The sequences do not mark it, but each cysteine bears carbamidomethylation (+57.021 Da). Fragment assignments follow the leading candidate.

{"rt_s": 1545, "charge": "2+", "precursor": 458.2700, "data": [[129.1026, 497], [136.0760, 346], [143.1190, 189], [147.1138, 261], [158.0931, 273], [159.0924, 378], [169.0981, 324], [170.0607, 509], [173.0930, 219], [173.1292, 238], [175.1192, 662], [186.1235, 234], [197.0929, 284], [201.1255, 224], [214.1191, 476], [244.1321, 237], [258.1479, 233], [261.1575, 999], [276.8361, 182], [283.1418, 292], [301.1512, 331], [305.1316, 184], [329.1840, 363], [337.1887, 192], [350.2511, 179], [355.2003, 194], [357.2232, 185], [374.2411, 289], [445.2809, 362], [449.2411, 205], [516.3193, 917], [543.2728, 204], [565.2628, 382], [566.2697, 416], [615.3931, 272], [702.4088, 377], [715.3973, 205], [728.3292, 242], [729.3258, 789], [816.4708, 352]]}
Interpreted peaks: 129.1026 is y1-H2O | 147.1138 is y1 | 186.1235 is a2 | 197.0929 is b2-NH3 | 214.1191 is b2 | 244.1321 is y2-NH3 | 258.1479 is internal SVA | 261.1575 is y2 | 283.1418 is b3-H2O | 301.1512 is b3 | 329.1840 is internal SVAA | 374.2411 is y3 | 445.2809 is y4 | 516.3193 is y5 | 615.3931 is y6 | 702.4088 is y7 | 816.4708 is y8
Peptide: VNSVAAINK
Confidence in the match: 99%
Lower-ranked matches: none in contention
Calculated monoisotopic mass: 914.5185 Da
Mass error: +7.5 ppm
Intensity explained: 49%
Bond coverage: 8 of 8
Measured neutral mass: 914.525 Da
Stretches of unproven order: none

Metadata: Digestion protease: trypsin. MS2 spectra: HCD, acquired on Orbitrap Fusion Lumos.